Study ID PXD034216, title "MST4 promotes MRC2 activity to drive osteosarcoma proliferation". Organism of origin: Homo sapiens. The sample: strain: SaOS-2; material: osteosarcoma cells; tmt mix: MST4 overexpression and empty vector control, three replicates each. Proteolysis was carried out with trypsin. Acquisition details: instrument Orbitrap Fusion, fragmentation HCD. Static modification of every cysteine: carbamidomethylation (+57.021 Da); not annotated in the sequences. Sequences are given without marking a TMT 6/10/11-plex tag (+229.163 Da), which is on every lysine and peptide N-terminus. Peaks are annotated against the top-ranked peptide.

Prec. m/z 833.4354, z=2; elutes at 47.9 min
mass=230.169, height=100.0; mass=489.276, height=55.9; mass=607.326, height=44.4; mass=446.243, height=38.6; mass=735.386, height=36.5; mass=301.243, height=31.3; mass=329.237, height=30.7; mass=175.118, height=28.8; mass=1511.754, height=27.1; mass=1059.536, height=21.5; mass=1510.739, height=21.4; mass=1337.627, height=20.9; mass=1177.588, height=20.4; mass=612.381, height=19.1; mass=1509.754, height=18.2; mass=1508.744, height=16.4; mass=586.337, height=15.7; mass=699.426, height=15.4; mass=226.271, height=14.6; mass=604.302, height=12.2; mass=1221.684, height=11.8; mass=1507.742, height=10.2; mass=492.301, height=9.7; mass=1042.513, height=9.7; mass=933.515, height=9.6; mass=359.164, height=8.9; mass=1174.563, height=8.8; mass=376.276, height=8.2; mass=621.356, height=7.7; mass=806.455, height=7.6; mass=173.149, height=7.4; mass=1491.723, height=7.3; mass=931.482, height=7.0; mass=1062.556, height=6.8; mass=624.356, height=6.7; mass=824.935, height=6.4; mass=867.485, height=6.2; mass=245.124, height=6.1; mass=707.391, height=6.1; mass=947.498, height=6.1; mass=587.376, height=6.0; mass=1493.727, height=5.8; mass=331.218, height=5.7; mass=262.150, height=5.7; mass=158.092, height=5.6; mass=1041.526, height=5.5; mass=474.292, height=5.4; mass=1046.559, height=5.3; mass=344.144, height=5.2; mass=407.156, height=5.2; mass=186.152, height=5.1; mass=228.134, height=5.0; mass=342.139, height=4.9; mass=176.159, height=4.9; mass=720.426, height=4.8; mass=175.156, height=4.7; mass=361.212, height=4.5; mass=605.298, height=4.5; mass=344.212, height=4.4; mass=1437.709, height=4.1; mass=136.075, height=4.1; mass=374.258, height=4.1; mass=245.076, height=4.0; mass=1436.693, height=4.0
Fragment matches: 136.08 immonium Y; 158.09 y1-NH3; 175.12 y1; 228.13 int QV; 230.17 cleaved tag; 245.08 int ED; 245.12 y2-NH3; 262.15 y2; 301.24 a1; 329.24 b1; 344.14 int VED; 359.16 y3-NH3; 407.16 int YDQ; 474.29 b2-H2O; 489.28 y4; 492.30 b2; 604.30 y5; 607.33 b3; 707.39 a4; 735.39 b4; 931.48 y8; 933.52 b6; 1041.53 y9-H2O; 1042.51 y9-NH3; 1059.54 y9; 1062.56 b7; 1174.56 y10; 1177.59 b8; 1337.63 y11
Top hit: VYDQVVEDLNSR
Confidence in the match: 0.99
Elemental formula: C69[13C]4H117N18[15N]O25; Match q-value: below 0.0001; Species: Homo sapiens; Precursor neutral mass: 1664.856 Da